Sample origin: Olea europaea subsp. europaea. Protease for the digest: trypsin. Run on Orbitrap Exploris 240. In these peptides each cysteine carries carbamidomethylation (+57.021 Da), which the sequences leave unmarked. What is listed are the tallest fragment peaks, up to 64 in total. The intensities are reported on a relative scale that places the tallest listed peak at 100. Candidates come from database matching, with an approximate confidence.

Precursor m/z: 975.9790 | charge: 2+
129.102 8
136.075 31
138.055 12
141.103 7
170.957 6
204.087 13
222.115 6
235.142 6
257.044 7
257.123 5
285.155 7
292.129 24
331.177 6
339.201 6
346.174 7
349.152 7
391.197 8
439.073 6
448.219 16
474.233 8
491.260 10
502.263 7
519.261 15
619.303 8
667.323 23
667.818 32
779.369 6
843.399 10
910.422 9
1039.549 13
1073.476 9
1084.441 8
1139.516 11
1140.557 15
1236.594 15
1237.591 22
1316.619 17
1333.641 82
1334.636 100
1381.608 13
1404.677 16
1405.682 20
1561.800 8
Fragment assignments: 619.303 = y5; 910.422 = y8 +GSF; 1236.594 = y12; 1333.641 = y13 +P; 667.323 = y13(2+); 1404.677 = y14 +A; 292.129 = b3 +GAY; 391.197 = b4 +V; 448.219 = b5 +G; 129.102 = y1-H2O; 1316.619 = y13-NH3; 136.075 = immonium Y; 1237.591 = y12 M+1; 1334.636 = y13 M+1; 1405.682 = y14 M+1
Call: GAYVGVAPPGATGSFQTENK [0.90]
Modified residues: none | Theoretical neutral mass: 1949.9483 Da | Mass error: -2.5 ppm | Backbone bonds with an ion: 8 of 19 | Neutral mass: 1949.943 Da